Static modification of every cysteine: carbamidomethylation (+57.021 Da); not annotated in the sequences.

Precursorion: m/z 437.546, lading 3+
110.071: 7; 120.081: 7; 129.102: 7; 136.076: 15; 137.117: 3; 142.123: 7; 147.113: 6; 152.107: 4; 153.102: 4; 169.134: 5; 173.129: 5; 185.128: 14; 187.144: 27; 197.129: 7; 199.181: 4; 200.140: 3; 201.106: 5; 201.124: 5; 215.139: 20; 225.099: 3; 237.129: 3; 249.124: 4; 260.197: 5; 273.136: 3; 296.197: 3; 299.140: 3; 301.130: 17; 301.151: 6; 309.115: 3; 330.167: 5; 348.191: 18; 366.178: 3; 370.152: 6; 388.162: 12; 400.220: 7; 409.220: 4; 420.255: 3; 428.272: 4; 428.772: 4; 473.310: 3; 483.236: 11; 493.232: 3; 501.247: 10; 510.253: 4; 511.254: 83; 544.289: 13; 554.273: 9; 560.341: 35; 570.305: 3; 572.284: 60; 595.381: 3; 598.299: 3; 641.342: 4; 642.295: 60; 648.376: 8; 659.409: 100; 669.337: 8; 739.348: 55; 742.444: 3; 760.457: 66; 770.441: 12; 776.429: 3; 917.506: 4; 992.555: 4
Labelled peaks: imm. H = 110.071 | imm. Y = 136.076 | int. SL-CO = 173.129 | y1 = 185.128 | int. SL = 201.124 | int. HS = 225.099 | a2 = 273.136 | b2 = 301.130 | y2 = 348.191 | b3-H2O = 370.152 | b3 = 388.162 | int. HSLA = 409.220 | b4-H2O = 483.236 | b4 = 501.247 | y3 = 511.254 | a5 = 544.289 | b5-H2O = 554.273 | b5 = 572.284 | a6 = 641.342 | y4 = 642.295 | b6 = 669.337 | y5 = 739.348
Top hit: YHSLAPMYYR[Label:13C(6)15N(4)]
Confidence: very high
Competing matches: nothing close
Modified residues: a heavy SILAC label on R10; Formula: C55[13C]6H85N11[15N]4O15S; Calculated mass: 1309.6153 Da; Share of listed intensity explained: 50%; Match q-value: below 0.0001; Neutral mass: 1309.616 Da

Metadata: This one is from Homo sapiens. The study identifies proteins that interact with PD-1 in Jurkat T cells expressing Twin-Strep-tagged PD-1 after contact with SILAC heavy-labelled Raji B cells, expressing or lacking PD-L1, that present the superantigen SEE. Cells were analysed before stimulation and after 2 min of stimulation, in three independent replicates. Conditions of this sample: strain: Jurkat T cells with heavy-labelled Raji B cells; material: PD-1-OST affinity-purified complexes from cell lysate; extract: Strep-Tactin affinity purification. Protease: trypsin. Data acquired on Orbitrap Fusion Lumos. Fragment peaks have been charge-reduced to 1+ wherever their charge could be determined.